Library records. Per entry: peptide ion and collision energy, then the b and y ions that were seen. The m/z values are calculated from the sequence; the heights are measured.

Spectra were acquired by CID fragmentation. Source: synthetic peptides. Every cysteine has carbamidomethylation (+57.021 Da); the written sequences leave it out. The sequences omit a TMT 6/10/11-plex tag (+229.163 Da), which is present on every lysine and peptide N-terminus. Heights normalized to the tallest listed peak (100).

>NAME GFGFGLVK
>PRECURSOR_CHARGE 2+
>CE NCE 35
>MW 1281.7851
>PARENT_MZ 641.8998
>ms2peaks
287.192,27 "b1"
376.276,100 "y1"
434.260,37 "b2"
475.344,58 "y2"
491.282,39 "b3"
588.428,18 "y3"
645.450,7 "y4"
695.371,33 "b5"
792.518,28 "y5"
808.456,75 "b6"
849.540,67 "y6"
907.524,77 "b7"
996.608,29 "y7"

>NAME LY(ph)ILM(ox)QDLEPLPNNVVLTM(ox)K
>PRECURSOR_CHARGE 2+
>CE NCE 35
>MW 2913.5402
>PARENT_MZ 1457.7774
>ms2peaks
523.311,3 "y2"
586.284,9 "b2"
624.359,8 "y3"
699.368,13 "b3"
737.443,18 "y4"
812.452,16 "b4"
836.511,15 "y5"
935.580,5 "y6"
959.487,12 "b5"
1049.623,9 "y7"
1052.055,1 "y16^2"
1087.546,18 "b6"
1163.666,2 "y8"
1202.573,53 "b7"
1260.718,100 "y9"
1286.654,2 "y19^2"
1315.657,31 "b8"
1373.802,5 "y10"
1444.700,40 "b9"
1470.855,67 "y11"
1541.752,2 "b10"
1599.898,19 "y12"
1654.836,57 "b11"
1712.982,32 "y13"
1828.009,10 "y14"
1865.932,2 "b13"
1956.067,6 "y15"
1979.975,3 "b14"

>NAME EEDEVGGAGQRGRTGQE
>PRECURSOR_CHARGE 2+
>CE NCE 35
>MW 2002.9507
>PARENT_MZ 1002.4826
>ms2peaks
359.213,7 "b1"
488.255,14 "b2"
587.290,2 "y12^2"
590.289,4 "y5"
603.282,100 "b3"
636.824,20 "y13^2"
647.311,18 "y6"
679.331,5 "b11^2"
701.345,75 "y14^2"
732.325,29 "b4"
758.859,27 "y15^2"
785.892,17 "b13^2"
803.412,5 "y7"
823.380,43 "y16^2"
831.393,12 "b5"
836.416,2 "b14^2"
864.927,12 "b15^2"
888.415,9 "b6"
928.956,64 "b16^2"
931.470,2 "y8"
945.436,9 "b7"
1016.473,6 "b8"
1059.529,2 "y10"
1073.495,3 "b9"
1116.550,3 "y11"
1173.572,6 "y12"
1201.553,4 "b10"
1272.640,23 "y13"
1357.655,11 "b11"
1401.683,36 "y14"
1414.676,2 "b12"
1516.710,4 "y15"

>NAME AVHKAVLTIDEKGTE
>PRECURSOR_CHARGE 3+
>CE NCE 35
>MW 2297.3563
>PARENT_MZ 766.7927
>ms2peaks
301.207,12 "b1"
400.276,14 "b2"
447.800,30 "b4^2"
483.318,65 "b5^2"
510.774,2 "y7^2"
532.853,100 "b6^2"
537.335,11 "b3"
561.298,1 "y8^2"
589.395,68 "b7^2"
617.840,16 "y9^2"
639.919,24 "b8^2"
663.387,24 "y4"
667.374,3 "y10^2"
696.461,15 "b9^2"
702.893,22 "y11^2"
753.974,33 "b10^2"
792.430,52 "y5"
818.495,24 "b11^2"
881.522,23 "y12^2"
894.593,2 "b4"
907.457,42 "y6"
950.051,31 "y13^2"
965.630,4 "b5"
997.124,2 "b12^2"
999.585,22 "y14^2"
1020.541,24 "y7"
1025.635,4 "b13^2"
1064.698,6 "b6"
1121.589,41 "y8"
1177.782,4 "b7"
1234.673,32 "y9"
1278.830,2 "b8"
1333.741,9 "y10"
1404.778,8 "y11"
1506.941,2 "b10"

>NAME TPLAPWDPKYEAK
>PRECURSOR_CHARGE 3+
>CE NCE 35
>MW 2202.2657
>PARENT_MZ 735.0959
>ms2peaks
331.218,2 "b1"
447.313,2 "y2"
541.355,1 "b3"
597.368,100 "y6^2"
612.392,5 "b4"
796.448,3 "y9^2"
831.966,1 "y10^2"
878.987,1 "b11^2"
937.035,11 "y12^2"
1010.551,26 "b7"
1193.729,1 "y6"

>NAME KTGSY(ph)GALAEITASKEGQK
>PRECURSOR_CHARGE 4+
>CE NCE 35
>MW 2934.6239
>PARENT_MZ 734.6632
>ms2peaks
294.218,4 "b1^2"
344.742,7 "b2^2"
345.703,4 "y4^2"
373.252,7 "b3^2"
376.276,14 "y1"
378.901,1 "y6^3"
402.580,3 "y7^3"
416.768,3 "b4^2"
473.957,3 "y9^3"
504.334,4 "y2"
516.971,2 "y10^3"
524.332,9 "y5^2"
538.283,4 "b5^2"
540.650,2 "y11^3"
561.356,21 "y3"
566.794,9 "b6^2"
567.848,30 "y6^2"
578.345,3 "y12^3"
587.428,7 "b1"
602.024,6 "y13^3"
602.312,30 "b7^2"
603.366,26 "y7^2"
621.031,4 "y14^3"
653.890,28 "y8^2"
658.854,36 "b8^2"
688.476,8 "b2"
690.398,21 "y4"
694.373,27 "b9^2"
710.432,100 "y9^2"
745.497,5 "b3"
750.059,9 "y17^3"
758.894,22 "b10^2"
774.953,37 "y10^2"
783.742,2 "y18^3"
792.432,12 "b16^3"
810.472,54 "y11^2"
811.440,13 "b17^3"
815.436,20 "b11^2"
832.529,2 "b4"
854.126,5 "b18^3"
865.960,4 "b12^2"
867.014,15 "y12^2"
901.479,14 "b13^2"
902.533,14 "y13^2"
931.043,19 "y14^2"
944.995,3 "b14^2"
1047.656,4 "y5"
1052.558,5 "y15^2"
1075.559,3 "b5"
1096.074,4 "y16^2"
1123.624,1 "b15^2"
1124.585,11 "y17^2"
1132.580,1 "b6"
1134.688,4 "y6"
1175.109,2 "y18^2"
1188.145,2 "b16^2"
1203.618,2 "b7"
1205.725,4 "y7"
1306.773,2 "y8"
1316.702,1 "b8"

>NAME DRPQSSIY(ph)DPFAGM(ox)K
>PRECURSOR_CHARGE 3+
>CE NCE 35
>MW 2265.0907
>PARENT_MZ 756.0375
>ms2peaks
345.197,6 "b1"
363.708,2 "b4^2"
376.276,8 "y1"
407.224,2 "b5^2"
448.249,5 "y6^2"
450.740,6 "b6^2"
501.298,6 "b2"
505.763,1 "y7^2"
507.283,5 "b7^2"
523.311,2 "y2"
580.333,10 "y3"
628.797,8 "b8^2"
651.370,9 "y4"
686.311,100 "b9^2"
726.410,3 "b4"
727.335,2 "y10^2"
734.837,73 "b10^2"
798.438,2 "y5"
808.371,13 "b11^2"
834.881,1 "y12^2"
843.890,13 "b12^2"
872.401,4 "b13^2"
883.407,2 "y13^2"
895.491,40 "y6"
900.474,1 "b6"
945.918,2 "b14^2"
961.458,3 "y14^2"
1010.518,4 "y7"
1253.547,1 "y8"
1366.632,1 "y9"
1371.614,3 "b9"

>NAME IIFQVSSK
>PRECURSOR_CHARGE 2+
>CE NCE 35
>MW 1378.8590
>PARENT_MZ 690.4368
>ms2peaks
343.254,69 "b1"
376.276,16 "y1"
389.237,1 "y5^2"
456.338,61 "b2"
462.771,2 "y6^2"
463.308,24 "y2"
550.340,70 "y3"
603.407,39 "b3"
649.408,45 "y4"
731.465,51 "b4"
777.467,36 "y5"
830.534,47 "b5"
917.566,18 "b6"
924.535,95 "y6"
1004.598,4 "b7"
1037.619,100 "y7"